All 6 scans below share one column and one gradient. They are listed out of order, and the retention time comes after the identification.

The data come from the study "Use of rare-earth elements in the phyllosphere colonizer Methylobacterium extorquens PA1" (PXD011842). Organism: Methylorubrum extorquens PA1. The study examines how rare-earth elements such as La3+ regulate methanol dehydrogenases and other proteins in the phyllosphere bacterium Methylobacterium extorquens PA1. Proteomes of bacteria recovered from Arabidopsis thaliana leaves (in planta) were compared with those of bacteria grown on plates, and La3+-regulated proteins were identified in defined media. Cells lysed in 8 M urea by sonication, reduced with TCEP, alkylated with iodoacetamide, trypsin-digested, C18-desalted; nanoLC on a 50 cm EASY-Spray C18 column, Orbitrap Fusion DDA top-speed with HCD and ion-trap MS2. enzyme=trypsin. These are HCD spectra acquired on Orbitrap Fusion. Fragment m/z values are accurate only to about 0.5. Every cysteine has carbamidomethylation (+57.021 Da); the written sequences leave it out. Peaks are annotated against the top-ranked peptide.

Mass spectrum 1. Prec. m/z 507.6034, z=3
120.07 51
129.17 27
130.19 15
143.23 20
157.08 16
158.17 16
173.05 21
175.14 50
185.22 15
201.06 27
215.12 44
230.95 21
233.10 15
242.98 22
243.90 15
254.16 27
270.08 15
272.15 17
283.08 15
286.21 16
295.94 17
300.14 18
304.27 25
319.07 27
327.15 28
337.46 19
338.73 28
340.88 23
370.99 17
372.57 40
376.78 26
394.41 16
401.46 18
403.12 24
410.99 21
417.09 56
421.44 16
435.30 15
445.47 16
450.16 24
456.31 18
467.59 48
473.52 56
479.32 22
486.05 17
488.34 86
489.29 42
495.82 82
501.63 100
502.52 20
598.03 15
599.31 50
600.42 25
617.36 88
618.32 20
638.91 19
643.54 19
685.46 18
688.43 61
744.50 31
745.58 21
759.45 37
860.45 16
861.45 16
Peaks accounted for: 175.14 [y1]; 304.27 [y2]; 488.34 [y4]; 617.36 [y5]; 688.43 [y6]; 759.45 [y7]; 860.45 [y8]; 300.14 [b3]; 158.17 [y1-NH3]; 286.21 [y2-H2O]; 215.12 [a2]; 272.15 [a3]; 417.09 [b8++ or y3]; 501.63 [precursor-H2O+++]; 120.07 [imm(F)]; 618.32 [y5 13C]
Candidates:
- LEGTIFTAAEAIER, 99%
tR = 75.3 min

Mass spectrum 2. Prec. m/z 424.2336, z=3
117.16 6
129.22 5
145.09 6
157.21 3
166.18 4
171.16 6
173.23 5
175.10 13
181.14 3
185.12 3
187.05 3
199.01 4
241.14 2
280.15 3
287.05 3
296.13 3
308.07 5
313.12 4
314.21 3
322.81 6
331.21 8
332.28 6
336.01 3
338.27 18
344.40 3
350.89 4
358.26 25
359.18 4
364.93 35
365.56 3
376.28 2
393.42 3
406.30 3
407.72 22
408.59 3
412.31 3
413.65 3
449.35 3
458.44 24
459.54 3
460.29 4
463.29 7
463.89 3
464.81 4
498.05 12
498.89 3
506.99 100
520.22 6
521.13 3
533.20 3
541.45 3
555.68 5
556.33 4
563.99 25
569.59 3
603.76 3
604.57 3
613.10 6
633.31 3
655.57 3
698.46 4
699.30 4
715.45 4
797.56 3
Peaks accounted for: 175.10 [y1]; 331.21 [y2]; 460.29 [y3]; 715.45 [y6]; 358.26 [y6++]; 407.72 [y7++]; 458.44 [y8++]; 506.99 [y9++]; 563.99 [y10++]; 145.09 [b2]; 498.05 [y9-H2O++]; 338.27 [y9+++ or b4-H2O]
Candidates:
- GSNPTVAALERR, 99%
tR = 27.2 min

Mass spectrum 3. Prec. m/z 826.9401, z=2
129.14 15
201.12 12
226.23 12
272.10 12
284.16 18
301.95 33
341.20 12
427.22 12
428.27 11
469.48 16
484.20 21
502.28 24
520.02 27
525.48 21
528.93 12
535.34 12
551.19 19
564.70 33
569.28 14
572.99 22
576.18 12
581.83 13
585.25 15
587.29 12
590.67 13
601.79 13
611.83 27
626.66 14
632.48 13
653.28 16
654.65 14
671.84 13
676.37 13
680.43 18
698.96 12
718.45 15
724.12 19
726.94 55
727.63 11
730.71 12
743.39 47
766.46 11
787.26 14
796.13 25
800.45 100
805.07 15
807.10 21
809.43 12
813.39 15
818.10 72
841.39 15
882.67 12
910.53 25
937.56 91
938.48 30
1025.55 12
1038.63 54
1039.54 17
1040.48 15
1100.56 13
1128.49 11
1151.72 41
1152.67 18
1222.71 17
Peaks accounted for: 743.39 [y7]; 800.45 [y8]; 937.56 [y9]; 469.48 [y9++]; 1038.63 [y10]; 520.02 [y10++]; 1151.72 [y11]; 1222.71 [y12]; 611.83 [y12++]; 676.37 [y13++]; 726.94 [y14++]; 201.12 [b2]; 910.53 [b9]; 284.16 [b3-H2O]; 587.29 [a6]; 502.28 [y4 or b5]; 818.10 [precursor-H2O++]; 938.48 [y9 13C]; 1039.54 [y10 13C]; 1152.67 [y11 13C]
Candidates:
- SLTEALTHGGIANNVR, 99%
tR = 47.4 min

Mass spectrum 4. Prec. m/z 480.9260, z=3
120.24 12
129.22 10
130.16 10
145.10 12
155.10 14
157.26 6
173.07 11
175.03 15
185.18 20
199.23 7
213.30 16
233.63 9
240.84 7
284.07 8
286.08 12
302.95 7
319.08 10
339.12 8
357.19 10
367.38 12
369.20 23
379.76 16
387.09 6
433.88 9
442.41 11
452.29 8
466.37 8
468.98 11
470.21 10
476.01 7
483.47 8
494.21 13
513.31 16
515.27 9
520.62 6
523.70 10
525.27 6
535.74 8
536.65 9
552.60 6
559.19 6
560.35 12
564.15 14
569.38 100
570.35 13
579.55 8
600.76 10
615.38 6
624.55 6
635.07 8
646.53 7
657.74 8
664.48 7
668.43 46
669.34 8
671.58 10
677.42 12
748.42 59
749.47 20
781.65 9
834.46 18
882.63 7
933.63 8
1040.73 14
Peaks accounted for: 175.03 [y1]; 369.20 [y3]; 185.18 [y3++]; 569.38 [y5]; 668.43 [y6]; 882.63 [y8]; 1040.73 [y10]; 635.07 [y12++]; 173.07 [b2]; 559.19 [b6]; 483.47 [y9-H2O++]; 560.35 [y11-H2O++]; 155.10 [b2-H2O]; 286.08 [b3-H2O]; 145.10 [a2]; 570.35 [y5 13C]; 669.34 [y6 13C]
Candidates:
- ATMPGTTIVSIGHR, 99%
tR = 45.4 min

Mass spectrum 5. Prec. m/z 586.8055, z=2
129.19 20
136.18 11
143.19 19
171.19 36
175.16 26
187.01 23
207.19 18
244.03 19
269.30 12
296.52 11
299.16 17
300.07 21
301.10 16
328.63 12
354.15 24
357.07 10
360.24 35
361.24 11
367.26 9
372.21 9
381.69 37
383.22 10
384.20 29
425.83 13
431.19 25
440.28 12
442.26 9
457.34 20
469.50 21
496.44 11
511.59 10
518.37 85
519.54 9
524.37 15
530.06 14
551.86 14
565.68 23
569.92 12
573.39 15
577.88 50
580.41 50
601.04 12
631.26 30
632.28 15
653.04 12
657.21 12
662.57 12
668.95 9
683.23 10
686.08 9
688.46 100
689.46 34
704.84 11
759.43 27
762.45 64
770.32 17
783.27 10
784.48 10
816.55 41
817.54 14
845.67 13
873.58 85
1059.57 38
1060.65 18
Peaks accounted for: 175.16 [y1]; 360.24 [y3]; 431.19 [y4]; 518.37 [y5]; 631.26 [y6]; 688.46 [y7]; 759.43 [y8]; 816.55 [y9]; 873.58 [y10]; 1059.57 [y12]; 171.19 [b2]; 300.07 [b3]; 357.07 [b4]; 524.37 [b7-H2O]; 143.19 [a2]; 577.88 [precursor-H2O++]; 361.24 [y3 13C]; 519.54 [y5 13C]; 632.28 [y6 13C]; 689.46 [y7 13C]; 817.54 [y9 13C]; 1060.65 [y12 13C]
Candidates:
- IGEGGAGLSAGQR, 99%
tR = 25.8 min

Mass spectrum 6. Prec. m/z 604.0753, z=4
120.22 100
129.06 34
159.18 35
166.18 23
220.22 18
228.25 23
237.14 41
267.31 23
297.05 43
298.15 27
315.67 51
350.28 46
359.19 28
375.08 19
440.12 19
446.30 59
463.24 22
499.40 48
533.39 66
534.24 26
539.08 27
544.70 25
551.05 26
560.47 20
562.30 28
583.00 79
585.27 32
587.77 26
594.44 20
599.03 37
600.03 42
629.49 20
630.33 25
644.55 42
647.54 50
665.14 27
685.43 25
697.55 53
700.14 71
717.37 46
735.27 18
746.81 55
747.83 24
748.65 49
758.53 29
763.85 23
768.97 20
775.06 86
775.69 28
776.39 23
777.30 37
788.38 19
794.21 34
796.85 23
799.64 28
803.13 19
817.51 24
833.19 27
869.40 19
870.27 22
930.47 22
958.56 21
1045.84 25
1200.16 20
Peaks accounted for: 359.19 [y3]; 446.30 [y4]; 533.39 [y5]; 267.31 [y5++]; 647.54 [y6]; 796.85 [y16++]; 585.27 [y17+++]; 237.14 [b2]; 350.28 [b3]; 463.24 [b4]; 562.30 [b5]; 775.06 [b15++]; 228.25 [y2-H2O]; 630.33 [y6-NH3]; 776.39 [y7-H2O]; 746.81 [y15++ or b14++]; 120.22 [imm(F)]; 534.24 [y5 13C]
Candidates:
- VHLLVVCTGDRGLAGAFNSSIAR, 99%
tR = 64.5 min